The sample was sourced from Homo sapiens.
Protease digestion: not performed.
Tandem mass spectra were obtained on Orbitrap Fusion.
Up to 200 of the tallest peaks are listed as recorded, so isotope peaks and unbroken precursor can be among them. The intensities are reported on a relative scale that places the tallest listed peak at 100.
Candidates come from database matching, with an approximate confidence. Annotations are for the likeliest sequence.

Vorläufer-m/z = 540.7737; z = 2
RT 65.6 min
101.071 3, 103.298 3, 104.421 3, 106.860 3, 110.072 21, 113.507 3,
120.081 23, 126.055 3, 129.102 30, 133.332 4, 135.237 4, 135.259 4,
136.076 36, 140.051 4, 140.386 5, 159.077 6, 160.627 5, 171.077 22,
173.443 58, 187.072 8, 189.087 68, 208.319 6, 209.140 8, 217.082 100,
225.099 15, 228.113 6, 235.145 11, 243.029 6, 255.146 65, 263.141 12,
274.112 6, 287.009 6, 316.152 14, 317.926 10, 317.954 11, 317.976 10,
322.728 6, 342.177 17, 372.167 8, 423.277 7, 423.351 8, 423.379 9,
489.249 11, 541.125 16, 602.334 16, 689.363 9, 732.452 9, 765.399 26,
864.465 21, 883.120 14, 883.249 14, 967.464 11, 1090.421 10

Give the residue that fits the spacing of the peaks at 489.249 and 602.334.
With a residue mass of 113.084, leucine or isoleucine (L/I) matches the gap of 113.085.

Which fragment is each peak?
[(255.146, "y2"), (342.177, "y3"), (489.249, "y4"), (602.334, "y5"), (765.399, "y6"), (864.465, "y7"), (217.082, "b2"), (316.152, "b3"), (189.087, "a2"), (225.099, "internal SH"), (235.145, "internal VY-CO"), (263.141, "internal VY"), (372.167, "internal FSH"), (110.072, "immonium H"), (120.081, "immonium F"), (136.076, "immonium Y")]

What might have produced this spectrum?
SEVYLFSHV (confident, 99%)

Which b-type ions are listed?
b2 and b3.

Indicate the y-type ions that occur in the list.
y2, y3, y4, y5, y6 and y7.

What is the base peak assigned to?
That's b2 at m/z 217.082, in other words the first 2 residues (SE), charge 1+.